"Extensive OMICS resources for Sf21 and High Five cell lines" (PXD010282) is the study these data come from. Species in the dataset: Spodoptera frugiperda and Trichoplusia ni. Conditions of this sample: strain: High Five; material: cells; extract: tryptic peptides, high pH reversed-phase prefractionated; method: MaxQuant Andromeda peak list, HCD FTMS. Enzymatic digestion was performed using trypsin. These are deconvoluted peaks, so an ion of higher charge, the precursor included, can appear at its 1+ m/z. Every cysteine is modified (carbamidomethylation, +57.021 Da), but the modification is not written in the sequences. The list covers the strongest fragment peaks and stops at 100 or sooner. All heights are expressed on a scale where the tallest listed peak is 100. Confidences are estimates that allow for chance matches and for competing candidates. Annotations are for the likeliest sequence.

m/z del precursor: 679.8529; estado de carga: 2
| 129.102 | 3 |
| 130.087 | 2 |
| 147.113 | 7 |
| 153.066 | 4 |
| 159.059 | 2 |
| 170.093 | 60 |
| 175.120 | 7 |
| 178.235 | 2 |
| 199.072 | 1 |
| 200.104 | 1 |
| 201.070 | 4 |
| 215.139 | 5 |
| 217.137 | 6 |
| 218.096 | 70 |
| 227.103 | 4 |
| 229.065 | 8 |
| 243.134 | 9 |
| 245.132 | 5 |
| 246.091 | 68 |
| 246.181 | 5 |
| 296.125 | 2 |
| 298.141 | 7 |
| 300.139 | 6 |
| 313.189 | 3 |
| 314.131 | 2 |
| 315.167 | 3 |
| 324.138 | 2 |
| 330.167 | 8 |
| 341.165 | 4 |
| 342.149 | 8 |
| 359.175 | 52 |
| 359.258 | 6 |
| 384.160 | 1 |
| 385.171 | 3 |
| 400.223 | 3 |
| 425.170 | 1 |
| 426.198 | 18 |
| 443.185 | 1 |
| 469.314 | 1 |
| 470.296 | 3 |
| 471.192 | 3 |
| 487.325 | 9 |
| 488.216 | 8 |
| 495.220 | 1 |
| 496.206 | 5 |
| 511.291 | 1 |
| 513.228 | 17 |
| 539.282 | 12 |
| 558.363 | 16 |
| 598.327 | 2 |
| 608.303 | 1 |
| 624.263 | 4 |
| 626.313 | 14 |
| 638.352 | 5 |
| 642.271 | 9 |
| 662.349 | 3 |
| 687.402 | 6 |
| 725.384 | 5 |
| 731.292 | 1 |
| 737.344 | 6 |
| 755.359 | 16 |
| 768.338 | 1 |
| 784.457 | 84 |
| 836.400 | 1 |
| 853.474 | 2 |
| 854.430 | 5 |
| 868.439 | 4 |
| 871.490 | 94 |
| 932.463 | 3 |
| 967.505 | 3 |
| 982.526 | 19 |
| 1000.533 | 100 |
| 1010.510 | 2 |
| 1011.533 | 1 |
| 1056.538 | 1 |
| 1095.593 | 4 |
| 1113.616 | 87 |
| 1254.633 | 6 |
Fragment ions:
y9	1000.533
y8	871.490
y10	1113.616
y7	784.457
a2	218.096
b2	246.091
b3	359.175
y9-H2O	982.526
int. PEAQ	426.198
y5	558.363
int. PEAQI	539.282
int. LE	243.134
y4	487.325
b3-NH3	342.149
int. LES	330.167
b4	488.216
b2-NH3	229.065
int. PEA	298.141
y1	147.113
int. ML-CO	217.137
y6	687.402
int. PEAQIV	638.352
y2	246.181
int. ML	245.132
int. LE-CO	215.139
b3-H2O	341.165
int. PE	227.103
b4-NH3	471.192
int. SPEA	385.171
y1-H2O	129.102
y4-NH3	470.296
int. AQI	313.189
y1-NH3	130.087
y8-H2O	853.474
y4-H2O	469.314
int. AQ	200.104
Proposed peptide: NMLESPEAQIVK
Assignment confidence: 99%
Also possible: none in contention
PTMs: none
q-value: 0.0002
Residues whose order the peaks leave open: N1-M2, Q9-I10